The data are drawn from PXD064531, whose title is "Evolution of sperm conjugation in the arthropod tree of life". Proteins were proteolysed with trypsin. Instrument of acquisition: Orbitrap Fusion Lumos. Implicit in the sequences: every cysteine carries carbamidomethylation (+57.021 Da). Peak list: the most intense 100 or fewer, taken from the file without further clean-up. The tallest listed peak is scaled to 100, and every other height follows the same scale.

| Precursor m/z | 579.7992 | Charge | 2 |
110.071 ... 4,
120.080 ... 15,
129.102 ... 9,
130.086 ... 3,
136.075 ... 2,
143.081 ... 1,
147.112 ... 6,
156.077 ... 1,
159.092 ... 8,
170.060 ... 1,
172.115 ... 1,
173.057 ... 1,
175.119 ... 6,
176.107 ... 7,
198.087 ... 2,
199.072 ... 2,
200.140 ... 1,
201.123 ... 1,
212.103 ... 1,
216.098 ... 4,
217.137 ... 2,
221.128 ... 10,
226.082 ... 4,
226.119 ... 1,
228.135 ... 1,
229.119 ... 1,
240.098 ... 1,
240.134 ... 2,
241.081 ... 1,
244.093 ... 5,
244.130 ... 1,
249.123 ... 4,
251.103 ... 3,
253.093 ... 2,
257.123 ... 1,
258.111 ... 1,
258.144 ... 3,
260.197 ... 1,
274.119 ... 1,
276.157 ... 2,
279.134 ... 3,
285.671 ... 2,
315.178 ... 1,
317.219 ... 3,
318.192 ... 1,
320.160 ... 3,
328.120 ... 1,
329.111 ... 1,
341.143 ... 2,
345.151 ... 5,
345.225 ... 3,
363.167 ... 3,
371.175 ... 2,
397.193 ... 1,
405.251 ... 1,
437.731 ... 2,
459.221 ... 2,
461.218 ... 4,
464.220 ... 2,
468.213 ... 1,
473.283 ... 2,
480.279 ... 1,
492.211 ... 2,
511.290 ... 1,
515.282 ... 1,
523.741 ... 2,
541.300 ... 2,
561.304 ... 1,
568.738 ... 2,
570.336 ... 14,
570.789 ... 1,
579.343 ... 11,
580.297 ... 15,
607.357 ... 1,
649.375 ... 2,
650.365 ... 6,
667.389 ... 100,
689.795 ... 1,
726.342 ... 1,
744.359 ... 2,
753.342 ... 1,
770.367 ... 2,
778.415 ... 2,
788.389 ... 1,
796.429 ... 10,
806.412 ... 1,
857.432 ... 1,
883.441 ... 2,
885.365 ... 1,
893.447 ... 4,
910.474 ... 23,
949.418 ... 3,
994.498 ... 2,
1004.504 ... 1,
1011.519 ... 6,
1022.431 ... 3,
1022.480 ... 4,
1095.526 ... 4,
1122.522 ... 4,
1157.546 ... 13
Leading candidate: FTNEPPQGIR - 0.99
PTMs: none
Chemical formula: C51H79N15O16
Calculated monoisotopic mass: 1157.5829 Da
Mass error: +0.8 ppm
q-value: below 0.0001
Precursor neutral mass: 1157.584 Da
Residues whose order the peaks leave open: G8-I9
Matched peaks:
120.080: F immonium
175.119: y1
198.087: int(TN-H2O)
216.098: int(TN)
221.128: a2
226.082: int(NE-H2O)
226.119: int(PQ)
244.093: int(NE)
249.123: b2
285.671: y5++
341.143: int(NEP)
345.225: y3
363.167: b3
473.283: y4
492.211: b4
570.336: y5
570.789: p-H2O++
650.365: y6-NH3
667.389: y6
778.415: y7-H2O
796.429: y7
893.447: y8-NH3
910.474: y8
994.498: y9-NH3
1011.519: y9